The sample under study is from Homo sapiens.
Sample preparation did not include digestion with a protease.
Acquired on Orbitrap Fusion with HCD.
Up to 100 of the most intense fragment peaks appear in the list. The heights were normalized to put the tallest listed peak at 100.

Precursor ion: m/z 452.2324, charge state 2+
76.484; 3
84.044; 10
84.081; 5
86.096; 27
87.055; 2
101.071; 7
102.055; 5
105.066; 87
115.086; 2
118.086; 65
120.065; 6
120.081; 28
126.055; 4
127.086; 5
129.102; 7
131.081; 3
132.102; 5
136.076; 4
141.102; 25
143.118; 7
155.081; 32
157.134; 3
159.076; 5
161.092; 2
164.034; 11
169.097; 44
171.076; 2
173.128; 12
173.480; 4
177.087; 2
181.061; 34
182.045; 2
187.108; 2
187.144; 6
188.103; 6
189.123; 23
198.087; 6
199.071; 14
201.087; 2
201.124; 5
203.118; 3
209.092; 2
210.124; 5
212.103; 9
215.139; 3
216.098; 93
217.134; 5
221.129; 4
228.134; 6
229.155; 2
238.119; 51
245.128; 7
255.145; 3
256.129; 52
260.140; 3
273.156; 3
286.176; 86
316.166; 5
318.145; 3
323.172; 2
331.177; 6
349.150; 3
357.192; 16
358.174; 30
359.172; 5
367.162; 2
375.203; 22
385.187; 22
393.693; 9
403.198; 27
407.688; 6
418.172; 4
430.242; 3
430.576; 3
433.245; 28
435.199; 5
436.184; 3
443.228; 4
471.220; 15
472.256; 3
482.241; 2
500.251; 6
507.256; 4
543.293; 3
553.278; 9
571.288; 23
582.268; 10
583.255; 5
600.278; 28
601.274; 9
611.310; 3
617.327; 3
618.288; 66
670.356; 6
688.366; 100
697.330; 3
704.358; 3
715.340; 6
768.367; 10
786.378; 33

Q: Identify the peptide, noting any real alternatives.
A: SQPGTFPAV
Conf.: very strong

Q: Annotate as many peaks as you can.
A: 688.366 -> y7 | 216.098 -> b2 | 286.176 -> y3 | 618.288 -> b6 | 118.086 -> y1 | 256.129 -> internal PGT | 238.119 -> internal PGT-18 | 169.097 -> internal PA | 786.378 -> b8 | 155.081 -> internal PG | 433.245 -> y4 | 120.081 -> F immonium | 600.278 -> b6-18 | 403.198 -> internal PGTF | 141.102 -> internal PA-28 | 571.288 -> internal PGTFPA | 189.123 -> y2 | 471.220 -> b5 | 199.071 -> b2-17 | 84.044 -> Q-17 immonium | 768.367 -> b8-18 | 245.128 -> internal FP | 101.071 -> Q immonium | 500.251 -> internal PGTFP | 670.356 -> y7-18 | 198.087 -> b2-18 | 715.340 -> b7 | 188.103 -> a2 | 316.166 -> internal FPA | 159.076 -> internal GT | 127.086 -> internal PG-28 | 217.134 -> internal FP-28 | 443.228 -> parent-18^2+ | 697.330 -> b7-18 | 131.081 -> internal GT-28

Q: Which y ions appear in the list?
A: y1, y2, y3, y4 and y7.

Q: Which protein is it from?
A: Nuclear factor of activated T-cells 5 (NFAT5, O94916), residues 684 to 692.

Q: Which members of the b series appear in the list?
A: b2, b5, b6, b7 and b8.